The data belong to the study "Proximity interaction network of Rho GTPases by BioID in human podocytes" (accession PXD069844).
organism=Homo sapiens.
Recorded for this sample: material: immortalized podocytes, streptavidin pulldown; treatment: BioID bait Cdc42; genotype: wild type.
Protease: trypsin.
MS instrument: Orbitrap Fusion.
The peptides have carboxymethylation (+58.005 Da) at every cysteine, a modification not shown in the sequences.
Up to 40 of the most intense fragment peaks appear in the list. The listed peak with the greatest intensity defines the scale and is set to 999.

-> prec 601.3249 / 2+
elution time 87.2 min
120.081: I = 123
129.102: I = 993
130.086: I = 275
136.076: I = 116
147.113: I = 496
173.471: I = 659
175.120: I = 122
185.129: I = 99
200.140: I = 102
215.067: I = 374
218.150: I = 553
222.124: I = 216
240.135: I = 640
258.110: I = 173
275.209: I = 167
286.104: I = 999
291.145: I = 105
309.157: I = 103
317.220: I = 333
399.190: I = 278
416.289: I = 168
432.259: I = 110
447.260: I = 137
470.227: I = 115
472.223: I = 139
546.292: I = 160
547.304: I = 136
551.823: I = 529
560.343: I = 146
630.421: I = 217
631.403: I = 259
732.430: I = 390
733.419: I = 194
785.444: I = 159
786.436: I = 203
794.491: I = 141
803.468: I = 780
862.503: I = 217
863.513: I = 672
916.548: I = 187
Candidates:
* [+27.9949]-DAALATALGDKK | probable, 85%
Mods: formylation on the N-terminus
Elemental formula: C51H88N14O19
Calculated mass: 1200.6350 Da
Precursor error: +0.2 ppm
Matched intensity: 48%
From protein: Lamin-B1 (LMNB1, P20700)
Neutral mass: 1200.635 Da
Order taken from the database: D1-A2, T6-A7, G9-D10
Ions assigned:
129.102	y(1)-H2O
130.086	y(1)-NH3
147.113	y(1)
185.129	AL internal
215.067	b(2)
258.110	a(3)
275.209	y(2)
286.104	b(3)
399.190	b(4)
447.260	y(4)
470.227	b(5)
560.343	y(5)
732.430	y(7)
786.436	y(8)-NH3
803.468	y(8)
916.548	y(9)